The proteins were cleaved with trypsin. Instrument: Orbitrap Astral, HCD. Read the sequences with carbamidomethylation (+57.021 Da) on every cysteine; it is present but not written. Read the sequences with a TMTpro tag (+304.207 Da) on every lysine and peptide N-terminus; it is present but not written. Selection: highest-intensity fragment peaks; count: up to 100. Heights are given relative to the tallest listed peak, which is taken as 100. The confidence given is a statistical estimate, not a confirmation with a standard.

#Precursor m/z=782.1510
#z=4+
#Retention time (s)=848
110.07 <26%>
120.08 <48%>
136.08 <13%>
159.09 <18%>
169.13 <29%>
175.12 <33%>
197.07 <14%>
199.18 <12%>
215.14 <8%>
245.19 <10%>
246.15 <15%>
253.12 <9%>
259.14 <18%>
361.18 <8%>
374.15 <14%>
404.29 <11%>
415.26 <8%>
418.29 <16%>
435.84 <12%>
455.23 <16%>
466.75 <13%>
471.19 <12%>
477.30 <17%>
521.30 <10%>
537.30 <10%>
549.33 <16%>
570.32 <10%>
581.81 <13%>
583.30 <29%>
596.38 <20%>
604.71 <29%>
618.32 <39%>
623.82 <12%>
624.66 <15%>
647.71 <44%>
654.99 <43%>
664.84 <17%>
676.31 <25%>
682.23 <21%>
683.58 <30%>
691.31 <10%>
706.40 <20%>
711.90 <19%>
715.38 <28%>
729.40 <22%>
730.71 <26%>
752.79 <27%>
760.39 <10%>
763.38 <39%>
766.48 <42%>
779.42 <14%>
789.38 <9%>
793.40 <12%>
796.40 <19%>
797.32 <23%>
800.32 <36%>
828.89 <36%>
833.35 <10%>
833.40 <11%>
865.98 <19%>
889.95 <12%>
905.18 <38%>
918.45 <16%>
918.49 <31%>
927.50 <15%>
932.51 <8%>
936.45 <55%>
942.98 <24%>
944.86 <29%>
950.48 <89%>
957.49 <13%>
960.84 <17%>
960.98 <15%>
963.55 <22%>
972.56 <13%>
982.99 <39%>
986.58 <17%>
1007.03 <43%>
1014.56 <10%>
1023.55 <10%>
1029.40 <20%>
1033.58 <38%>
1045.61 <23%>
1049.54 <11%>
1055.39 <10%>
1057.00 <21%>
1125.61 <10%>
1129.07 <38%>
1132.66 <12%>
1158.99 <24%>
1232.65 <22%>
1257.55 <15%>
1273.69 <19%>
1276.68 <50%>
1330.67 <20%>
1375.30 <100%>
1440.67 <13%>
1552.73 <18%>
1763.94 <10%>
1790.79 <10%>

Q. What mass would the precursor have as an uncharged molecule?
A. Neutral mass: 3124.575 Da; formula: (m/z − 1.00728) × 4.

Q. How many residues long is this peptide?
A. 23 residues.

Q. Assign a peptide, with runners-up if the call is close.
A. {"YDIM(+15.99)HLRPM(+15.99)GDLGQLLFLEWDAR": 0.98}

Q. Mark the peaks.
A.
Imm-H 110.07
Imm-F 120.08
Imm-Y 136.08
Imm-W 159.09
y1 175.12
y2 246.15
y3 361.18
y9(2+) 581.81
b2 583.30
y5 676.31
b16(3+) 730.71
b4-CH4SO 779.42
y6 789.38
b11(2+) 833.40
b12(2+) 889.95
b13(2+) 918.45
y7 936.45
y8 1049.54
b7-NH3 1232.65
y11-NH3 1330.67

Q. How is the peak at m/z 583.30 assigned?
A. Peak m/z 583.30 -> b2: the first 2 residues (YD), charge 1+.

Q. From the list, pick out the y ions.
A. y1, y2, y3, y5, y6, y7, y8 and y9.

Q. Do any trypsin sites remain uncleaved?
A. Count: 0.